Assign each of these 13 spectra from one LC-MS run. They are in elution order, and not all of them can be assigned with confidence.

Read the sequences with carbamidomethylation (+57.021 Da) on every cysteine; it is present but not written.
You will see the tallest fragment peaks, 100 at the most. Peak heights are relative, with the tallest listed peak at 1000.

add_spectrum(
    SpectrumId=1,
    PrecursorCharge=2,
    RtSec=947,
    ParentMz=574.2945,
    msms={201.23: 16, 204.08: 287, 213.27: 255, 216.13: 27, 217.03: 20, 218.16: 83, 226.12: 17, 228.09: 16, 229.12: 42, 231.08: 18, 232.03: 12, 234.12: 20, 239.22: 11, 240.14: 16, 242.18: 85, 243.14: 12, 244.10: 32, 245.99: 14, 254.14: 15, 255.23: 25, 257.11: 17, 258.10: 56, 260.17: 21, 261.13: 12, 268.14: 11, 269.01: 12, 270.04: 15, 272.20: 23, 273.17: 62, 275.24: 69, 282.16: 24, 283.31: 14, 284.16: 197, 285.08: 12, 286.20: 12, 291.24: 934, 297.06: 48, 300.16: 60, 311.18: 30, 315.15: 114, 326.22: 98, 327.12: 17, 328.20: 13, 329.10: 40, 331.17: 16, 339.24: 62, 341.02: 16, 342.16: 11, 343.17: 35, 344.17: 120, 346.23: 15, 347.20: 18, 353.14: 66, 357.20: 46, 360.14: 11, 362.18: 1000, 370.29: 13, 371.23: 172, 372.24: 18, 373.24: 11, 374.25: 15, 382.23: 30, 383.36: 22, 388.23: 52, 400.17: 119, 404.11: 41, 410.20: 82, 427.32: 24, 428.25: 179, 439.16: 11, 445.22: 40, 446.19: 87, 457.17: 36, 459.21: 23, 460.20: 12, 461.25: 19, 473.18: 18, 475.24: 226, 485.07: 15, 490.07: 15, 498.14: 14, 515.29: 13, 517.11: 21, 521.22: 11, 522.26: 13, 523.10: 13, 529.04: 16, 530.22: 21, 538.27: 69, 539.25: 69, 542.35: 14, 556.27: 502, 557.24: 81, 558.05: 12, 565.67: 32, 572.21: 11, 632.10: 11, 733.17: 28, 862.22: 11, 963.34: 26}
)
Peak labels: no assignments
Likeliest peptide: unidentified

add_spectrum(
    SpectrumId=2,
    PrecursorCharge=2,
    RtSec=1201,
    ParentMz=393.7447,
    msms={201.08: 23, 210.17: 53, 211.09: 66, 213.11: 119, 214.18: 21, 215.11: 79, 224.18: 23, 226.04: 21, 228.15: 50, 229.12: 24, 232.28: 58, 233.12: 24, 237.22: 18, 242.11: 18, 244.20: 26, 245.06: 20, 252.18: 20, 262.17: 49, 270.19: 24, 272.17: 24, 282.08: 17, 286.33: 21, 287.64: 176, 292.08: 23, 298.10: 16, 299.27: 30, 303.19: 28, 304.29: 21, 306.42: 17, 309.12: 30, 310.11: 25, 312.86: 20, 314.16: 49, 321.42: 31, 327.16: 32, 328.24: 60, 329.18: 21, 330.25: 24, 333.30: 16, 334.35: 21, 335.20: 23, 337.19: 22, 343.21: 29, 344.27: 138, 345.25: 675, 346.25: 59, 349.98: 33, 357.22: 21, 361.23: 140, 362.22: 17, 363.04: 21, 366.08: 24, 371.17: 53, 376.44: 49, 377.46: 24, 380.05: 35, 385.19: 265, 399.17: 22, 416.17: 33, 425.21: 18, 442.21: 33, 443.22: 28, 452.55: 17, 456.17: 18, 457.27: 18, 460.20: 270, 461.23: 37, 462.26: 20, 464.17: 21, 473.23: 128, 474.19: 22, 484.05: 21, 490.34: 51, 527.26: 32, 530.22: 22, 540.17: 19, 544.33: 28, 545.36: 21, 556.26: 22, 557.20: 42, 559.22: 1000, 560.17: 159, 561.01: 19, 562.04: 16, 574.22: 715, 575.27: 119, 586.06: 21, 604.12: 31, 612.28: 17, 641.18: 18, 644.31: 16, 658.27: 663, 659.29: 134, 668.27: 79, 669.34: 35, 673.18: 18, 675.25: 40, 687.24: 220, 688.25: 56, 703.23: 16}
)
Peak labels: y3 at 345.25, y4 at 460.20, y5 at 559.22, y6 at 658.27, b2 at 228.15, b2-H2O at 210.17, b2-NH3 at 211.09, a3 at 299.27, y4 iso1 at 461.23, y5 iso1 at 560.17, y6 iso1 at 659.29
Likeliest peptide: KVVDIGR (0.95)

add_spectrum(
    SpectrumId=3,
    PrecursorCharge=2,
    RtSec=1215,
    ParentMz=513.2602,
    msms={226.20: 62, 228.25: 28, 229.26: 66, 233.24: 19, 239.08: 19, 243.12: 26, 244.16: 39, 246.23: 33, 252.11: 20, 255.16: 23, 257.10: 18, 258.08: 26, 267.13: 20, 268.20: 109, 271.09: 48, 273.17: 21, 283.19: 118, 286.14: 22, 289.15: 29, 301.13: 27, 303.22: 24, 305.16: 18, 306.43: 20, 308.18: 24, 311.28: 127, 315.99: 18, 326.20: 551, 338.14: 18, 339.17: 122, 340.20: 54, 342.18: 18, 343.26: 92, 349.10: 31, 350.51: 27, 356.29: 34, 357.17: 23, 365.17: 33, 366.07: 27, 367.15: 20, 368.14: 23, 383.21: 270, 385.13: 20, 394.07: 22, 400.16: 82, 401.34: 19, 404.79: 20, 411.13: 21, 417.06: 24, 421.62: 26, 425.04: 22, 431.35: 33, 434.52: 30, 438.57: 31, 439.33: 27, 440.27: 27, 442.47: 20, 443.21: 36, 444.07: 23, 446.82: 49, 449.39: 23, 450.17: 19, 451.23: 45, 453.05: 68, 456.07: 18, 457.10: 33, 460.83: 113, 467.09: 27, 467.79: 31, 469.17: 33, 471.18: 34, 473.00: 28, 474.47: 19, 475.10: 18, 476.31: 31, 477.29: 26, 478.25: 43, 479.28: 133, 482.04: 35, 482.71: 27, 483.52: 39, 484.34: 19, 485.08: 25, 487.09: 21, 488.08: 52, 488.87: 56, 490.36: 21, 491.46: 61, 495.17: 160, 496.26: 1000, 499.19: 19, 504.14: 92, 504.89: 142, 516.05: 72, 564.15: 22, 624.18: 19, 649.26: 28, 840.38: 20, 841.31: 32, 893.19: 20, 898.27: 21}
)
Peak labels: no assignments
Likeliest peptide: none found

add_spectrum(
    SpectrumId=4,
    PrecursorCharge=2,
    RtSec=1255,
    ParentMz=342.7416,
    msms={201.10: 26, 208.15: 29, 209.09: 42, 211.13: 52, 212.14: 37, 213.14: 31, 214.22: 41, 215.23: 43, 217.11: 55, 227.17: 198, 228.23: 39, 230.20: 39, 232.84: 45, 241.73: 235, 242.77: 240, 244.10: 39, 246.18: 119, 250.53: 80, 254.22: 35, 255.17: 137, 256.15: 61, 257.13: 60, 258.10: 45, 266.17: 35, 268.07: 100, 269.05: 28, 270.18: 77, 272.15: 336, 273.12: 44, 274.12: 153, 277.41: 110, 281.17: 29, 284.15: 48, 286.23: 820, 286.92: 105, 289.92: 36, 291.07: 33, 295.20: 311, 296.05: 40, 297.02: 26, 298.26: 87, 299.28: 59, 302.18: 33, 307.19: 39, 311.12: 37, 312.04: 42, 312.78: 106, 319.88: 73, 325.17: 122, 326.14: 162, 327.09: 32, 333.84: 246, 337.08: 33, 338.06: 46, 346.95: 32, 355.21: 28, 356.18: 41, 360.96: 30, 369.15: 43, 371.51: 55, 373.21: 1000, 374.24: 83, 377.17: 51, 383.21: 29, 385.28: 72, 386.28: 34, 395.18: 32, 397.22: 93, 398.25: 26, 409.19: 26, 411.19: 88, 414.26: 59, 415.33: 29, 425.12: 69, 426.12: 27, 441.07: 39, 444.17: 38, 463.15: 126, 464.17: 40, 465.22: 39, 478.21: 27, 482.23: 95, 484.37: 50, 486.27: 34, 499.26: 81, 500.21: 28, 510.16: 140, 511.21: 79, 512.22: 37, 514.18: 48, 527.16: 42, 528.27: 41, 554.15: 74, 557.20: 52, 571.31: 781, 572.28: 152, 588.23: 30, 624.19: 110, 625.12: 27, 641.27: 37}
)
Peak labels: no assignments
Likeliest peptide: no reliable match

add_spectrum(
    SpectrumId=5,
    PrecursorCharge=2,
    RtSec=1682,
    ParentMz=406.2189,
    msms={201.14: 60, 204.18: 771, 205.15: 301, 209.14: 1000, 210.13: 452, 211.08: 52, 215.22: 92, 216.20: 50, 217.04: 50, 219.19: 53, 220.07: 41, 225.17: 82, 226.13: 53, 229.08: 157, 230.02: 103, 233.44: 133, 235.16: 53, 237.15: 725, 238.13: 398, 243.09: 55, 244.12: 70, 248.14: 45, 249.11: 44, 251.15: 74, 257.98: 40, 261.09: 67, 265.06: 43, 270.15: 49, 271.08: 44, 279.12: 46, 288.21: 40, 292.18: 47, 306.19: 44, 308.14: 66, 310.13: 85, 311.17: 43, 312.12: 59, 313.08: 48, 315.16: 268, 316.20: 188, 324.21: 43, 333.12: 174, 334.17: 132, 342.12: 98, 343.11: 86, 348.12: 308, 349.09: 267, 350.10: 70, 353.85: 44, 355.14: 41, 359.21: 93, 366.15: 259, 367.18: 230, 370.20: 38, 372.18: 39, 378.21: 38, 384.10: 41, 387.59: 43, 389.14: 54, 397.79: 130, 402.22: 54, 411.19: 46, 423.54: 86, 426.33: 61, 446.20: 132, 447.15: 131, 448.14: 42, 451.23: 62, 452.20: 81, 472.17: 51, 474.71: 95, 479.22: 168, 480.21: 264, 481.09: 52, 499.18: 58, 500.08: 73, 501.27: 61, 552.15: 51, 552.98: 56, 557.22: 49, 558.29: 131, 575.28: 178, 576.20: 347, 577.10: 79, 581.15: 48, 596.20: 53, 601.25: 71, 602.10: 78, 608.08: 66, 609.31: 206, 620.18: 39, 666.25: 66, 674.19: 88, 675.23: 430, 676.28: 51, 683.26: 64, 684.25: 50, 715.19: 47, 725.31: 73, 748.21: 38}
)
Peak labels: y2 at 204.18, y3 at 333.12, y5 at 575.28, b2 at 237.15, b4 at 479.22, y3-H2O at 315.16, y5-H2O at 557.22, y5-NH3 at 558.29, b2-H2O at 219.19, a2 at 209.14
Likeliest peptide: HVLEEGK (0.45) / another sequence or form (0.55)

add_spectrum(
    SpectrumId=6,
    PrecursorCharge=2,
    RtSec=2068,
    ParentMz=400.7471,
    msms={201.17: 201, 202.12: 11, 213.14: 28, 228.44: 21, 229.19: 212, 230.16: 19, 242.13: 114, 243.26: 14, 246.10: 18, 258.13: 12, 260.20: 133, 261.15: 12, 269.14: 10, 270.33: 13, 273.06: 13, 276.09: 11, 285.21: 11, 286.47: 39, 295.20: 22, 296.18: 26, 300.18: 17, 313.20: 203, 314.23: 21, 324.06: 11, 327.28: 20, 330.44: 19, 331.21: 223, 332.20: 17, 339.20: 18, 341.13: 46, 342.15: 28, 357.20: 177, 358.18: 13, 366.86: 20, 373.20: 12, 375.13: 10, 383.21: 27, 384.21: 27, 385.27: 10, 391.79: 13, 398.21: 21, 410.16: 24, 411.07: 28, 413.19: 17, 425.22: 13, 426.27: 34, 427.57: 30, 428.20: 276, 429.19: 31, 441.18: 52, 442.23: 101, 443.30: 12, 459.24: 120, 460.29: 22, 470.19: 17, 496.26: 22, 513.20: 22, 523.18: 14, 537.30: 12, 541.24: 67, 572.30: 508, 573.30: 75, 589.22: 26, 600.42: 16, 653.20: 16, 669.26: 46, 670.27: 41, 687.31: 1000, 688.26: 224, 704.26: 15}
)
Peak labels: y2 at 260.20, y3 at 331.21, y4 at 459.24, y5 at 572.30, y6 at 687.31, b2 at 229.19, b3 at 342.15, b5 at 541.24, y2-H2O at 242.13, y3-H2O at 313.20, y6-H2O at 669.26, a2 at 201.17, y4-NH3 or a4 at 442.23, y4 iso1 at 460.29, y5 iso1 at 573.30, y6 iso1 at 688.26
Likeliest peptide: IDLQALK (0.85) / another sequence or form (0.15)

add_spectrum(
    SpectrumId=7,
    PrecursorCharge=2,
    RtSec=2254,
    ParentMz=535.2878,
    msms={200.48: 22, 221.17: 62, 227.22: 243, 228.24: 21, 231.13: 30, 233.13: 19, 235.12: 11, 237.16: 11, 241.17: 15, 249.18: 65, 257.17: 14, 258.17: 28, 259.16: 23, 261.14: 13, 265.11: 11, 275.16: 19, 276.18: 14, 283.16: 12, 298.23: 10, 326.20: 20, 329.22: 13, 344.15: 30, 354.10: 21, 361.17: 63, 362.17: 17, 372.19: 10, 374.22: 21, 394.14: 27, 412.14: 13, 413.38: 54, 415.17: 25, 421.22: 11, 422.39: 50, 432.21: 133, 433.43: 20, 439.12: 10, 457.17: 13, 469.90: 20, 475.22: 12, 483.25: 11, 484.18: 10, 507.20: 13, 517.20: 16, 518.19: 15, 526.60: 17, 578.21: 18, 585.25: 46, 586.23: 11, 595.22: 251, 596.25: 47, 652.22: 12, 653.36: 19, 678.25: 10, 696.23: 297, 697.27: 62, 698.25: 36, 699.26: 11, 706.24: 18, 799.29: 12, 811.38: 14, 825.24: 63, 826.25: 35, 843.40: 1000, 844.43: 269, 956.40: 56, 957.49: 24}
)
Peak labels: y3 at 361.17, y4 at 432.21, y5 at 595.22, y6 at 696.23, y7 at 843.40, y7++ at 422.39, y8 at 956.40, b2 at 227.22, b3 at 374.22, y3-NH3 at 344.15, y4-NH3 at 415.17, y7-H2O at 825.24, y3 iso1 at 362.17, y5 iso1 at 596.25, y6 iso1 at 697.27, y7-H2O iso1 at 826.25, y7 iso1 at 844.43, y8 iso1 at 957.49
Likeliest peptide: LIFTYAGER (0.95)

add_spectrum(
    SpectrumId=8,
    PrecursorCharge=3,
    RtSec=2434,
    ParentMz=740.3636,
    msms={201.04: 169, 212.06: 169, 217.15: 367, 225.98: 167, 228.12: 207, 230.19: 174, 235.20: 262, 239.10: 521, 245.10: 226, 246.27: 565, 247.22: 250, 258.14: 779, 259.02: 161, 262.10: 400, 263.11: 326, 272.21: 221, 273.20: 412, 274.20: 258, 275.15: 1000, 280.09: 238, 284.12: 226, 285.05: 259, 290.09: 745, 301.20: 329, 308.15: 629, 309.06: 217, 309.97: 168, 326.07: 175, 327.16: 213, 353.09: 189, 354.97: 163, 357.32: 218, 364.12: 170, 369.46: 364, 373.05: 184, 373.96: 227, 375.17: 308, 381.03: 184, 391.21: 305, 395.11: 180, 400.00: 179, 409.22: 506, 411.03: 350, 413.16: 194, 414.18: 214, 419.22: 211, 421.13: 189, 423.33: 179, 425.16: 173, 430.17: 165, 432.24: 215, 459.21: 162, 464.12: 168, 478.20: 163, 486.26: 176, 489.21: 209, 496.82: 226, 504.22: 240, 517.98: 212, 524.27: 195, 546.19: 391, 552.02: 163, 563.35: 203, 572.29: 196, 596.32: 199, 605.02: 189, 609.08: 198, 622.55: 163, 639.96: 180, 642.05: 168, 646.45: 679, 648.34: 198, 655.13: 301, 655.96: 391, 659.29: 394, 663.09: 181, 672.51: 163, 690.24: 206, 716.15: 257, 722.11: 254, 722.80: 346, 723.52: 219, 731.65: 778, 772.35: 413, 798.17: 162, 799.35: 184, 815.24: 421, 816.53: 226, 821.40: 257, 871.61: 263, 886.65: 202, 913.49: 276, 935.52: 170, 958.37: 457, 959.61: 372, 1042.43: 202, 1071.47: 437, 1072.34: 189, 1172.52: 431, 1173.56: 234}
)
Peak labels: no assignments
Likeliest peptide: unknown

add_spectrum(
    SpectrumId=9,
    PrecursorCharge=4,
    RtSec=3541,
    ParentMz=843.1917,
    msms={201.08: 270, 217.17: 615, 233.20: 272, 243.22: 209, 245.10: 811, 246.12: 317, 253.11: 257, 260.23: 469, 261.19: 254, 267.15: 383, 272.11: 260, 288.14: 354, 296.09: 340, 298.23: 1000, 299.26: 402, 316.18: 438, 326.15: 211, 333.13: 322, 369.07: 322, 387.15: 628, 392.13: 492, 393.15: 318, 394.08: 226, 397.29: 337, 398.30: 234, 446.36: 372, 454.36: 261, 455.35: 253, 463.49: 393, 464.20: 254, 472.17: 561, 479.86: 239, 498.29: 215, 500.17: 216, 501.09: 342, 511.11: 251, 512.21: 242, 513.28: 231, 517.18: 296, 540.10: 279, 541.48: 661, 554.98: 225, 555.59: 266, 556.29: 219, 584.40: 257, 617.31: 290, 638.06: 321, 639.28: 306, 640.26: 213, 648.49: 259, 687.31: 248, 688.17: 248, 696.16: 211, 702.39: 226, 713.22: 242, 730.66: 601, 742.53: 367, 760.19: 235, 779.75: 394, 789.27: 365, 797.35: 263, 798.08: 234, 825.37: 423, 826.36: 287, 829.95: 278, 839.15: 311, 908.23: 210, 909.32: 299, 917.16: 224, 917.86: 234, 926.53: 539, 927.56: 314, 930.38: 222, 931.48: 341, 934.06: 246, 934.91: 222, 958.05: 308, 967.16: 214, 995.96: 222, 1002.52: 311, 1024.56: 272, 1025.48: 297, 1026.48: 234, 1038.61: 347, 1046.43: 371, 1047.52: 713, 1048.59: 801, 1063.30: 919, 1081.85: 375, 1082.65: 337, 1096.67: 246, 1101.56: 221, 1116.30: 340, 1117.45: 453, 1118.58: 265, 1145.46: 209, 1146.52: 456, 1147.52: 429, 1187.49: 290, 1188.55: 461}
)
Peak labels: y2 at 260.23, y4 at 472.17, y6 at 702.39, y7 at 789.27, y8 at 926.53, y9 at 1025.48, y10 at 1096.67, y19++ at 1081.85, y25+++ at 934.06, b3 at 272.11, b4 at 387.15, b5 at 500.17, b11++ at 555.59, b15++ at 779.75, b17++ at 917.16, y2-NH3 at 243.22, y4-H2O at 454.36, y5-NH3 or y11++ at 584.40, b13++ or y12++ at 648.49, y8 iso1 at 927.56, y9 iso1 at 1026.48
Likeliest peptide: ALSDIAGKESHVSFDQFLEQAAVHSTELVLK (0.99)

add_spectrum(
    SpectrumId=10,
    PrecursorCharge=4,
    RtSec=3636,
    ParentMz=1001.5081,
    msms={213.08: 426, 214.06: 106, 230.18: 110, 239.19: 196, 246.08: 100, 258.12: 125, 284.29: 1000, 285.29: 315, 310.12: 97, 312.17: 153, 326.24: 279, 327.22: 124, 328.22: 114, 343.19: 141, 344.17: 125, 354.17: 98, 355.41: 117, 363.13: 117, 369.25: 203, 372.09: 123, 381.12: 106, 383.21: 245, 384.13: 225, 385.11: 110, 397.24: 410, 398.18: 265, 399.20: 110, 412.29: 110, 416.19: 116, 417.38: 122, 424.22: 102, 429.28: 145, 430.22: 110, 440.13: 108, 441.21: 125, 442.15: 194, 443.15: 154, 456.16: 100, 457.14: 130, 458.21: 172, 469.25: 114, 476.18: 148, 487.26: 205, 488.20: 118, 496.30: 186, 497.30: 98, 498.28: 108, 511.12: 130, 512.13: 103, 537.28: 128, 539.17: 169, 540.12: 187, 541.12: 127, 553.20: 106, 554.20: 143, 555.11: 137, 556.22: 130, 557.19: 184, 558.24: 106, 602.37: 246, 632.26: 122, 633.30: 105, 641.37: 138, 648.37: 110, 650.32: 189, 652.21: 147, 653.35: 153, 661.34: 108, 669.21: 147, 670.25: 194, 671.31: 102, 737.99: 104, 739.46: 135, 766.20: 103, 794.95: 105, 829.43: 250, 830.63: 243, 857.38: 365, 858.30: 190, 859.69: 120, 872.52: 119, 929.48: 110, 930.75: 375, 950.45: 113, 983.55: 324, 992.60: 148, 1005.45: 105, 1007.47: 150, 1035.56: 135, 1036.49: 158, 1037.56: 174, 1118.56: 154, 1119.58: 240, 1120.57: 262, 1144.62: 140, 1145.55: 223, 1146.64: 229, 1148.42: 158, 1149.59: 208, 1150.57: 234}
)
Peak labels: no assignments
Likeliest peptide: no reliable match

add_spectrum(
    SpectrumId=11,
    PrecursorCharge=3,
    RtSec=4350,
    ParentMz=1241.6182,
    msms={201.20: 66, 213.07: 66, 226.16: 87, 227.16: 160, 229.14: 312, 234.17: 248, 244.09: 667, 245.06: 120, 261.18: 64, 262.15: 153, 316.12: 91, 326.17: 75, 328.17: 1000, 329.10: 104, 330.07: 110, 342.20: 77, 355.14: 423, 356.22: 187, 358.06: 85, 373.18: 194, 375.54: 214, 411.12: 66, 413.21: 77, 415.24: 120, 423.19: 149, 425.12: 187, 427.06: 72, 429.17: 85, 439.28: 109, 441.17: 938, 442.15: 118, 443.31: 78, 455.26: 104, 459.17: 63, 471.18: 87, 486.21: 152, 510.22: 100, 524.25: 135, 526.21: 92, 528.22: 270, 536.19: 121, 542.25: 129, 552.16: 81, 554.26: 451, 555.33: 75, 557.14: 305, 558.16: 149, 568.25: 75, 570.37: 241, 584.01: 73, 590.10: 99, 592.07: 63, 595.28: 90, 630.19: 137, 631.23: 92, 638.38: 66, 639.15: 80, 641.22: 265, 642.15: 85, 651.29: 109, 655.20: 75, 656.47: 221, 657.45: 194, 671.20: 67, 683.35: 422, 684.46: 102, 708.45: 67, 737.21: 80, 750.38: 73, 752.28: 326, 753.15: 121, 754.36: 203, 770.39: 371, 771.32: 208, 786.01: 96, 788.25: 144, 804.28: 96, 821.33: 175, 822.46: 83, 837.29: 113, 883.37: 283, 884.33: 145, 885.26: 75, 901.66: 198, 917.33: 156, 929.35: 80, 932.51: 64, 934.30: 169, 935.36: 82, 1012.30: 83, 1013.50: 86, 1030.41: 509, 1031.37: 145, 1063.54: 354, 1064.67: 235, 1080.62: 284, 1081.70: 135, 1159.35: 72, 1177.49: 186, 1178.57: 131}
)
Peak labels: y21++ at 1012.30, b2 at 229.14, b5 at 683.35, y5-H2O at 455.26, b5 iso1 at 684.46
Likeliest peptide: IDFFCTDVDVDLMEGRHFLKSAGGAPANVSAAIAK (0.25) / ENVEWLVNFYGKEWPFDMVVIDELSSFKSSK (0.15) / another sequence or form (0.60)

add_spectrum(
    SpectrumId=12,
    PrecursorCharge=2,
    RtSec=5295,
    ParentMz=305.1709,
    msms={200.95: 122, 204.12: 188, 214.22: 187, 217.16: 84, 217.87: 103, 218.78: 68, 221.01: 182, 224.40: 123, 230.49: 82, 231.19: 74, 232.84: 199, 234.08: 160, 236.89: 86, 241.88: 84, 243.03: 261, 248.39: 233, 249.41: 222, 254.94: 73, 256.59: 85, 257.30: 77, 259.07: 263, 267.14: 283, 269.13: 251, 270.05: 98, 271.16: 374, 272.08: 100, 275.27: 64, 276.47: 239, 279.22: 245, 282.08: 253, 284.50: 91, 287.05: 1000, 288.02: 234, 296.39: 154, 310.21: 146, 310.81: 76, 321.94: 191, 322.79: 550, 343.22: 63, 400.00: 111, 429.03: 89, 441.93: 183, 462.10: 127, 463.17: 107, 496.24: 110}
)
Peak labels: no assignments
Likeliest peptide: none found

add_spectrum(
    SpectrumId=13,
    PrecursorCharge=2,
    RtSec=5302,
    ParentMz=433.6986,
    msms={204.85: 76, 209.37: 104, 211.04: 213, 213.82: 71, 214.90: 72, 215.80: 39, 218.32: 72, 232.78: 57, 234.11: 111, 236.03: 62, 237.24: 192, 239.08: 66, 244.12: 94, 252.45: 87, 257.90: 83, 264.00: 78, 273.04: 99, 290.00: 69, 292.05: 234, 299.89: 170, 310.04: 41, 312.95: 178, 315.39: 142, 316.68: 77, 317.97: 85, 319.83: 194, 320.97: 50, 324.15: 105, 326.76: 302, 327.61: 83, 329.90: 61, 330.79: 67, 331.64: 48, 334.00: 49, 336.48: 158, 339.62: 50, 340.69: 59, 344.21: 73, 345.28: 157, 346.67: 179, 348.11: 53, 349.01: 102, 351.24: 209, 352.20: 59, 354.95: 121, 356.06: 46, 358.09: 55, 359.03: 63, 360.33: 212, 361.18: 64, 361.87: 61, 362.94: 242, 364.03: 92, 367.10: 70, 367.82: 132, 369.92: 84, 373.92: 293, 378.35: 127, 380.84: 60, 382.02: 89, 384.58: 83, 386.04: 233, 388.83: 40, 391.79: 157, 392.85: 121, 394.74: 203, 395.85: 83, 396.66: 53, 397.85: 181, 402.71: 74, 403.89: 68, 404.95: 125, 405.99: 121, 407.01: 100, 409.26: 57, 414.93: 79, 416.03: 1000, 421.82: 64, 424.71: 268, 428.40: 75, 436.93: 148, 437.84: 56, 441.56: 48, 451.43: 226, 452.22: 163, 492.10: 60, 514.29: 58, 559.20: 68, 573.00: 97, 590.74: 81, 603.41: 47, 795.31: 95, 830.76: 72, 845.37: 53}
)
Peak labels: no assignments
Likeliest peptide: no confident match

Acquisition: Species: Bacillus subtilis subsp. subtilis NCIB 3610 = ATCC 6051 = DSM 10. Recorded for this sample: strain: NCIB 3610; material: pellicle biofilm cells; time: 28 h. Protease used: trypsin. Dissociation method: HCD. The fragment scans are low resolution (about ±0.5 m/z).